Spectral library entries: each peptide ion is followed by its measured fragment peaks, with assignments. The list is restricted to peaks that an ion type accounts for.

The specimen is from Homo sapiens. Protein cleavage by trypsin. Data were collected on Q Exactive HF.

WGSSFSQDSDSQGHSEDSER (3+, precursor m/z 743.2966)
mz:159.092 int:100 W immonium
mz:175.119 int:38 y1
mz:244.110 int:26 b2
mz:331.141 int:16 b3
mz:391.194 int:30 y3
mz:430.181 int:10 y7++
mz:506.221 int:14 y4
mz:566.238 int:19 y10++
mz:635.258 int:12 y5
mz:667.267 int:31 y12++
mz:722.294 int:47 y6
mz:724.781 int:41 y13++
mz:779.811 int:12 y14-H2O++
mz:780.294 int:23 y14-NH3++
mz:788.807 int:21 y14++
mz:823.319 int:15 y15-H2O++
mz:832.326 int:79 y15++
mz:859.350 int:15 y7
mz:905.864 int:28 y16++
mz:916.374 int:43 y8
mz:940.866 int:10 y17-NH3++
mz:949.374 int:25 y17++
mz:992.892 int:20 y18++
mz:1012.399 int:10 y19-H2O++
mz:1021.404 int:41 y19++
mz:1131.472 int:19 y10
mz:1333.528 int:13 y12
mz:1448.547 int:15 y13
Certainty: confident

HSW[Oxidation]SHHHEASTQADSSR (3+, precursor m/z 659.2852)
mz:175.119 int:22 y1
mz:197.104 int:19 a2
mz:225.098 int:66 b2
mz:249.099 int:36 internal HE-H2O
mz:267.109 int:47 internal HE
mz:275.125 int:18 internal HH
mz:349.183 int:57 y3
mz:454.184 int:12 b7-H2O++
mz:463.196 int:31 b7++
mz:514.204 int:14 b4
mz:518.705 int:13 b8-H2O++
mz:519.208 int:14 b8-H2O++ isotope
mz:527.718 int:42 b8++
mz:535.247 int:24 y5
mz:554.229 int:17 b9-H2O++
mz:563.237 int:20 b9++
mz:594.767 int:65 y11++
mz:633.253 int:19 b5-H2O
mz:646.284 int:12 y6-NH3
mz:651.266 int:27 b5
mz:653.282 int:100 p-H2O+++
mz:654.300 int:20 y12-H2O++
mz:663.300 int:51 y6
mz:721.311 int:17 b12++
mz:731.819 int:13 y13++
mz:760.329 int:22 a6
mz:764.357 int:18 y7
mz:770.312 int:16 b6-H2O
mz:775.339 int:21 y14++
mz:788.328 int:42 b6
mz:814.330 int:16 b14++
mz:851.389 int:41 y8
mz:876.379 int:34 y15++
mz:910.877 int:16 y16-H2O++
mz:919.895 int:62 y16++
mz:922.424 int:67 y9
mz:1051.469 int:68 y10
mz:1188.537 int:30 y11
Certainty: probable

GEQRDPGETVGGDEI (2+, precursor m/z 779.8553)
mz:115.050 int:12 internal GG
mz:132.102 int:18 y1
mz:159.076 int:8 a2
mz:173.056 int:22 internal GD
mz:173.128 int:25 internal TV-CO
mz:187.072 int:23 b2
mz:201.123 int:14 internal TV
mz:217.082 int:25 internal DE-CO
mz:230.077 int:64 internal GGD
mz:243.134 int:100 y2-H2O
mz:245.077 int:91 internal DE
mz:261.144 int:23 y2
mz:302.098 int:26 internal GDE
mz:329.145 int:23 internal VGGD
mz:358.161 int:18 y3-H2O
mz:359.120 int:77 internal GGDE
mz:400.194 int:9 internal QRD
mz:415.181 int:12 y4-H2O
mz:471.231 int:23 b4
mz:472.202 int:25 y5-H2O
mz:485.714 int:15 b9++
mz:490.215 int:31 y5
mz:586.258 int:94 b5
mz:589.282 int:13 y6
mz:683.308 int:11 b6
mz:740.336 int:17 b7
mz:841.379 int:14 a8
mz:869.373 int:66 b8
mz:942.431 int:14 a9
mz:952.417 int:22 b9-H2O
mz:970.421 int:47 b9
mz:1041.498 int:56 a10
mz:1051.483 int:16 b10-H2O
mz:1069.494 int:86 b10
mz:1126.511 int:35 b11
mz:1183.534 int:21 b12
mz:1298.559 int:35 b13
Certainty: confident

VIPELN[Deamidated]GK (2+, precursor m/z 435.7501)
mz:70.066 int:31 P immonium
mz:72.081 int:30 V immonium
mz:84.045 int:4 E-H2O immonium
mz:84.081 int:11 K-NH3 immonium
mz:86.097 int:100 L/I immonium
mz:101.108 int:1 K immonium
mz:102.055 int:7 E immonium
mz:129.102 int:13 y1-H2O
mz:130.086 int:3 y1-NH3
mz:147.113 int:3 y1
mz:185.165 int:79 a2
mz:186.124 int:2 y2-H2O
mz:199.108 int:7 internal PE-CO
mz:204.134 int:16 y2
mz:213.160 int:14 b2
mz:227.103 int:16 internal PE
mz:243.134 int:1 internal EL
mz:301.150 int:2 y3-H2O
mz:319.161 int:17 y3
mz:329.674 int:19 y6++
mz:340.187 int:5 internal IPE
mz:414.234 int:3 y4-H2O
mz:432.246 int:17 y4
mz:455.214 int:14 internal PELN[Deamidated]
mz:512.234 int:2 internal PELN[Deamidated]G
mz:543.276 int:2 y5-H2O
mz:561.290 int:6 y5
mz:640.330 int:4 y6-H2O
mz:658.341 int:27 y6
Certainty: confident

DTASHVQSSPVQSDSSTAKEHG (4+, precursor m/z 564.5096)
mz:157.060 int:9 internal SS-H2O
mz:169.133 int:61 internal PV-CO
mz:175.071 int:10 internal SS
mz:189.086 int:100 a2
mz:197.128 int:28 internal PV
mz:198.087 int:8 internal QS-H2O
mz:199.071 int:31 b2-H2O
mz:203.065 int:8 internal SD
mz:213.098 int:35 y2
mz:216.097 int:10 internal QS
mz:217.081 int:50 b2
mz:225.098 int:10 internal SH
mz:228.133 int:12 internal VQ
mz:270.107 int:13 b3-H2O
mz:296.134 int:18 internal ASH
mz:325.186 int:26 internal PVQ
mz:342.139 int:13 y3
mz:395.203 int:16 internal KEH
mz:404.681 int:10 b8-H2O++
mz:408.695 int:20 y8++
mz:448.209 int:45 y13+++
mz:452.225 int:8 y4-H2O
mz:470.234 int:15 y4
mz:494.196 int:11 b5-H2O
mz:509.723 int:28 y10++
mz:512.207 int:15 b5
mz:523.261 int:17 y5-H2O
mz:541.272 int:21 y5
mz:573.752 int:41 y11++
mz:593.269 int:9 b6-H2O
mz:610.291 int:9 b12-H2O++
mz:611.278 int:26 b6
mz:623.287 int:21 y12++
mz:642.320 int:22 y6
mz:663.304 int:13 y13-NH3++
mz:671.813 int:61 y13++
mz:680.316 int:18 y20+++
mz:729.350 int:21 y7
mz:739.334 int:20 b7
mz:808.355 int:21 b8-H2O
mz:816.381 int:30 y8
mz:826.367 int:13 b8
mz:895.385 int:27 b9-H2O
mz:913.397 int:18 b9
mz:931.408 int:23 y9
mz:1018.439 int:58 y10
mz:1129.474 int:20 y11-NH3
mz:1146.498 int:21 y11
Certainty: confident

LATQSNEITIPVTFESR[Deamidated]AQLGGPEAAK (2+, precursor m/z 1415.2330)
mz:230.114 int:7 internal TQ
mz:414.235 int:5 b4
mz:444.208 int:7 internal SNEI
mz:459.184 int:5 internal QSNE
mz:501.267 int:5 b5
mz:515.282 int:6 y5
mz:572.306 int:7 y6
mz:598.286 int:5 b6-NH3
mz:615.311 int:5 b6
mz:629.327 int:27 y7
mz:726.344 int:11 b7-H2O
mz:727.329 int:18 b7-NH3
mz:742.411 int:17 y8
mz:744.353 int:27 b7
mz:839.426 int:12 b8-H2O
mz:840.418 int:9 b8-NH3
mz:853.438 int:5 y9-NH3
mz:857.437 int:14 b8
mz:870.463 int:11 y9
mz:940.474 int:49 b9-H2O
mz:958.486 int:14 b9
mz:1053.561 int:20 b10-H2O
mz:1071.565 int:8 b10
mz:1185.620 int:9 y12
mz:1545.756 int:5 y15-NH3
mz:1562.772 int:10 y15
mz:1741.878 int:36 y17-NH3
mz:1758.905 int:100 y17
mz:1956.018 int:6 y19-NH3
mz:1973.052 int:12 y19
Certainty: probable